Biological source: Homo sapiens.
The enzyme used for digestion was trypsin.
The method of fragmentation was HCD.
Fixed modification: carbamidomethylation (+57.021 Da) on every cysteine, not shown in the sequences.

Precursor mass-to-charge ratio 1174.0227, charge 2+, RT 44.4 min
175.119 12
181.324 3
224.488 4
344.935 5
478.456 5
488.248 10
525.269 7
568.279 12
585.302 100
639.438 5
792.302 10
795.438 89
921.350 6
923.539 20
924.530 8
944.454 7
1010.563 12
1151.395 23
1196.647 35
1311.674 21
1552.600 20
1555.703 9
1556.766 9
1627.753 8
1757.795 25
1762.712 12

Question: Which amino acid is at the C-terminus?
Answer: Arginine (R).

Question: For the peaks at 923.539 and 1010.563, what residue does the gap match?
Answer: Spacing 87.024 -> serine (S), residue mass 87.032.

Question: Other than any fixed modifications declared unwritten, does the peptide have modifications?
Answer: No, none.

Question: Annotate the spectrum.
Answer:
175.119	y(1) +R
488.248	y(4) +PSE
585.302	y(5) +P
795.438	y(7) +PL
923.539	y(8) +K
1010.563	y(9) +S
1196.647	y(10) +W
1311.674	y(11) +D
1757.795	y(15)
792.302	b(6)
921.350	b(7) +E
1151.395	b(9) +DD
1552.600	b(12) +WSK
568.279	y(5)-17

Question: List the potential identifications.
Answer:
  WCDKSDEDDWSKPLPPSER (0.99)

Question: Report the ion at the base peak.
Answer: The ion y(5) accounts for m/z 585.302: the last 5 residues (PPSER), charge 1+.

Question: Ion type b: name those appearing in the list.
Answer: b6, b7, b9 and b12.

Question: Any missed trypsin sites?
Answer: The number of missed sites is 1: after K4.

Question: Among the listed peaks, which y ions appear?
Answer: y1, y4, y5, y7, y8, y9, y10, y11 and y15.